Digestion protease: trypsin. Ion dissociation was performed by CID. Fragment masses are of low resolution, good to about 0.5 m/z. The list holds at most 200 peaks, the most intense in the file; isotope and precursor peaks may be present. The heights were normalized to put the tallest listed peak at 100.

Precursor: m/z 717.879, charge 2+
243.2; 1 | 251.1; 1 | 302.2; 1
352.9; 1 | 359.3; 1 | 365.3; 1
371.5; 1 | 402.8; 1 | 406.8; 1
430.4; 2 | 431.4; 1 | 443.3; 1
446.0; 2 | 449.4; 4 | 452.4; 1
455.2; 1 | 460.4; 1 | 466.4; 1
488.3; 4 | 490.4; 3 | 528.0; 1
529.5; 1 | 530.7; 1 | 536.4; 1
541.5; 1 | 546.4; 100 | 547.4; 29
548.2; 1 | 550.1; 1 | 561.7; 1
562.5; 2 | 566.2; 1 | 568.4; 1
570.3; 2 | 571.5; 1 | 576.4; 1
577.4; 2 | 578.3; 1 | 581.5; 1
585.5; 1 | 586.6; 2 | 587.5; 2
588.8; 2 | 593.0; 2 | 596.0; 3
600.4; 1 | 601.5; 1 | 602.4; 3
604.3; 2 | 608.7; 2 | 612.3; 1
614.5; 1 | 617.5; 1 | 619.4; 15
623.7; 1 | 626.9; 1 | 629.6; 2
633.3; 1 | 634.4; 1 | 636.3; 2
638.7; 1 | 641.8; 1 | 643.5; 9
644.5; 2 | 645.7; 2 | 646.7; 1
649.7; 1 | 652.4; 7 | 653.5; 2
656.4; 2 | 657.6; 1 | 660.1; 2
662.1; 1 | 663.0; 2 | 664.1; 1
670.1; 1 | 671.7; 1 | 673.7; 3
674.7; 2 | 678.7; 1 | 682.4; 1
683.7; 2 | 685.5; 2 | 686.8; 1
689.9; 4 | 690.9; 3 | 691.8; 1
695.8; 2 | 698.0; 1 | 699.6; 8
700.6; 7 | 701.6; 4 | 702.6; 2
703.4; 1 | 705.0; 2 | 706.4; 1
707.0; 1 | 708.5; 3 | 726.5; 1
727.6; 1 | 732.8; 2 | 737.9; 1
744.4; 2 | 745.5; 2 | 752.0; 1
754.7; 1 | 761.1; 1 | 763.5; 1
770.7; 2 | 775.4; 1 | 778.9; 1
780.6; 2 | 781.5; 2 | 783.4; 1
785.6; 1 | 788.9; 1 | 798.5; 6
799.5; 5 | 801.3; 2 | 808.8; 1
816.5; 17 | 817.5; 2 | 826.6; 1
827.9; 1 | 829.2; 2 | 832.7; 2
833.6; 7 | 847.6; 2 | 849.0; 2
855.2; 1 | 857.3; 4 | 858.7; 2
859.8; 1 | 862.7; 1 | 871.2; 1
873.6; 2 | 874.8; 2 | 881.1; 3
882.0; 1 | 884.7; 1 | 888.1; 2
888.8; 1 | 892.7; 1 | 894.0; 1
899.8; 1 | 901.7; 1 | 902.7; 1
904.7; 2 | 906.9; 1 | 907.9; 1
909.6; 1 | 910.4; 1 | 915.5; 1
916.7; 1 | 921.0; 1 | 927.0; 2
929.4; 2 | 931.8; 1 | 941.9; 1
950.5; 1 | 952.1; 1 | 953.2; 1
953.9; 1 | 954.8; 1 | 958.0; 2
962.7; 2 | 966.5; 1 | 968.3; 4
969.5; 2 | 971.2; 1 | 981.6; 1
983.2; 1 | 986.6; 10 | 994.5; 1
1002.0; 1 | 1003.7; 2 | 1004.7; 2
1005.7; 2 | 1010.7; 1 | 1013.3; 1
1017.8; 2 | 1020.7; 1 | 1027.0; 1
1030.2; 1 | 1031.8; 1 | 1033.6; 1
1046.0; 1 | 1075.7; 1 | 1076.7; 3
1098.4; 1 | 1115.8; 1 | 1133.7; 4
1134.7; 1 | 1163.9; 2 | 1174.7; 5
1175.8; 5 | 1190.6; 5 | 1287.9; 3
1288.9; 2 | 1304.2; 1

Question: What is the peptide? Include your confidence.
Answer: {"AEASNETIGLFGLL": "99%"}

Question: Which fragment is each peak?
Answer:
449.4	y4+
602.4	b6+
619.4	y6+
685.5	b7-H2O+
798.5	b8-H2O+
816.5	b8+
817.5	b8+ 13C
833.6	y8+
986.6	b10+
1076.7	y10+
1133.7	b11+
1134.7	b11+ 13C
1163.9	y11+
1190.6	b12+

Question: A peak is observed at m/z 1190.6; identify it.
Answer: What appears at m/z 1190.6 is b12+, namely the first 12 residues (AEASNETIGLFG), charge 1+.

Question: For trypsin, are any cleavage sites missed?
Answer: None present.

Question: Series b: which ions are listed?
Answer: b6, b8, b10, b11 and b12.